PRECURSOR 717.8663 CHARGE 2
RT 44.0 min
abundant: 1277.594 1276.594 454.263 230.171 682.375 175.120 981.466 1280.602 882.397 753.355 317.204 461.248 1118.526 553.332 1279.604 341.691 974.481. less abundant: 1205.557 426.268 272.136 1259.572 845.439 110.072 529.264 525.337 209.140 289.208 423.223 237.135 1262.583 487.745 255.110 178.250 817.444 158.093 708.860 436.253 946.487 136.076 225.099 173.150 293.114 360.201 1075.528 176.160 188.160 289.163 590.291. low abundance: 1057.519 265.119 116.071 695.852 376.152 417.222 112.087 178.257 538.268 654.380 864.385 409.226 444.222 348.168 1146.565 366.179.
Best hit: [+229.1629]-SHVEYETANR, probability 99%
Cleavages seen: 9 of 9
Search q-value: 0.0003
Precursor neutral mass: 1433.718 Da
Residues the ladder does not order: none
Explained peaks:
imm(H)	110.072
imm(R-NH3)	112.087
imm(Y)	136.076
y1-NH3	158.093
y1	175.120
internal HV-CO	209.140
cleaved tag	230.171
internal HV	237.135
internal EY-CO	265.119
y2-NH3	272.136
y2	289.163
a1	289.208
internal EY	293.114
b1	317.204
internal HVE-H2O	348.168
y3	360.201
internal HVE	366.179
b5^2	423.223
a2	426.268
b2-H2O	436.253
y4-NH3	444.222
b2	454.263
y4	461.248
b6^2	487.745
a3	525.337
b7-H2O^2	529.264
b7^2	538.268
b3	553.332
y5	590.291
a4	654.380
b4	682.375
prec-H2O^2	708.860
y6	753.355
a5	817.444
b5	845.439
y7-H2O	864.385
y7	882.397
a6	946.487
b6	974.481
y8	981.466
b7-H2O	1057.519
b7	1075.528
y9	1118.526
b8	1146.565

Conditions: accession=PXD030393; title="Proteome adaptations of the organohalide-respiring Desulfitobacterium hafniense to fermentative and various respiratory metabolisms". The material is from Desulfitobacterium hafniense DCB-2. Conditions of this sample: strain: DCB-2; material: cells; extract: OFF-Gel peptide fraction; fraction: 05. Enzymatic digestion was performed using trypsin. Spectra were recorded on Orbitrap Fusion Lumos using HCD fragmentation.